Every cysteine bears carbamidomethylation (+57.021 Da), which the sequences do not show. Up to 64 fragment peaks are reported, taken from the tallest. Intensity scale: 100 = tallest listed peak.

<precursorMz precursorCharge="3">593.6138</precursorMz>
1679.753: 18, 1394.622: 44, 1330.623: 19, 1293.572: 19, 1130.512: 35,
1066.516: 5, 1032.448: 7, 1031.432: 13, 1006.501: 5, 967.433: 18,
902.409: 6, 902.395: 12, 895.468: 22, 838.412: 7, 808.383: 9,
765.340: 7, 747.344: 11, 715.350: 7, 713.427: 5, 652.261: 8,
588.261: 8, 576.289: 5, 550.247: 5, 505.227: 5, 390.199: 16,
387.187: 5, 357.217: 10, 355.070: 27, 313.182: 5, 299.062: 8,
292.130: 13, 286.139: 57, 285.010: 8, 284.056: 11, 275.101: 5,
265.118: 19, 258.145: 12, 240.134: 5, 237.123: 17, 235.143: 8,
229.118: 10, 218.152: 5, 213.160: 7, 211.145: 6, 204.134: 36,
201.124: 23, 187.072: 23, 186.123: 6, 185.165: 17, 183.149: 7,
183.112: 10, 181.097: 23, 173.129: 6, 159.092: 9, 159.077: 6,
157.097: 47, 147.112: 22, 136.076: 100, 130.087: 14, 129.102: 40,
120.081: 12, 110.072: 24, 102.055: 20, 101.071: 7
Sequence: VGEVTYVEHLM(+15.99)DGEGK
Match confidence: near certain
Could also be: none in contention
Elemental formula: C76H119N19O28S
Error: +0.2 ppm
Intensity explained: 72%
Cleavages seen: 14 of 15
Measured neutral mass: 1777.820 Da
Order not shown by the fragments: G13-E14
Assignments:
  147.112 y1
  204.134 y2
  390.199 y4
  505.227 y5
  652.261 y6
  765.340 y7
  902.409 y8
  1031.432 y9
  1130.512 y10
  1293.572 y11
  1394.622 y12
  747.344 y13²⁺
  1679.753 y15
  157.097 b2
  286.139 b3
  130.087 y1-NH3
  186.123 y2-H2O
  588.261 y6-CH4SO
  1066.516 y10-CH4SO
  1330.623 y12-CH4SO
  715.350 y13-CH4SO²⁺
  129.102 a2
  258.145 a3
  159.077 internal GE-CO
  173.129 internal VT-CO
  183.112 internal VT-H2O
  187.072 internal GE
  201.124 internal VT
  229.118 internal EV
  237.123 internal TY-CO
  265.118 internal TY
  387.187 internal GEVT
  102.055 immonium E
  110.072 immonium H
  136.076 immonium Y

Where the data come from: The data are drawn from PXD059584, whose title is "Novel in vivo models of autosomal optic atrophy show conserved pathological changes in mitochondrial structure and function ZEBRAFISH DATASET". Species: Danio rerio. The peptides result from digestion with trypsin. Mass spectrometer: Q Exactive. Fragments with a clear isotope pattern were recalculated as singly charged ions.